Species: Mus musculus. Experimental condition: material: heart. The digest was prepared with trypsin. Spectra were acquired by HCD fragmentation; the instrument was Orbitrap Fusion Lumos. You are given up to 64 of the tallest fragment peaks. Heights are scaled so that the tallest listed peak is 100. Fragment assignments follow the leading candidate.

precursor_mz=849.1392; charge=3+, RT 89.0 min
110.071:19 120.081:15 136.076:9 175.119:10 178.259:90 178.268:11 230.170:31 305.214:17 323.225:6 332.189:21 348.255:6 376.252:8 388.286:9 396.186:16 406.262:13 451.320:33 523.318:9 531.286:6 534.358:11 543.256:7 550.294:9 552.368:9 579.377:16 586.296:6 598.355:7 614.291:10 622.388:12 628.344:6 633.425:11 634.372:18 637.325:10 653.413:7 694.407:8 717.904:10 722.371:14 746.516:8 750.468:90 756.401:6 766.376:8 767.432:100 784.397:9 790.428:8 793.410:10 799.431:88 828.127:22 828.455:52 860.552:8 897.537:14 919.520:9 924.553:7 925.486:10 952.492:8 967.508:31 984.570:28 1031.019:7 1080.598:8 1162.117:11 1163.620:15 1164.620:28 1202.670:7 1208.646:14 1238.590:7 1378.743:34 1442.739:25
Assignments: Imm-H = 110.071, Imm-F = 120.081, Imm-Y = 136.076, tag ion = 305.214, a1 = 348.255, b1 = 376.252, y1 = 451.320, b2 = 523.318, y2-CH4SO = 534.358, y2 = 598.355, b3 = 622.388, y3-CH4SO = 633.425, y5-CH4SO = 860.552, y5 = 924.553, b6 = 967.508, b7 = 1080.598, b8 = 1208.646
Putative peptide: [TMTpro]-AFVTEDIQLYHNLVM[Oxidation]K[TMTpro]
Conf.: near certain
Mods: a TMTpro tag on the N-terminus, oxidation on M15 and a TMTpro tag on K16
Mass error: +2.0 ppm
Explained intensity: 19%
Backbone bonds with an ion: 9 of 15
Protein: Selenoprotein M (Selenom, Q8VHC3)
Species: Mus musculus
Residues whose order the peaks leave open: T4-D6, L9-H11, N12-V14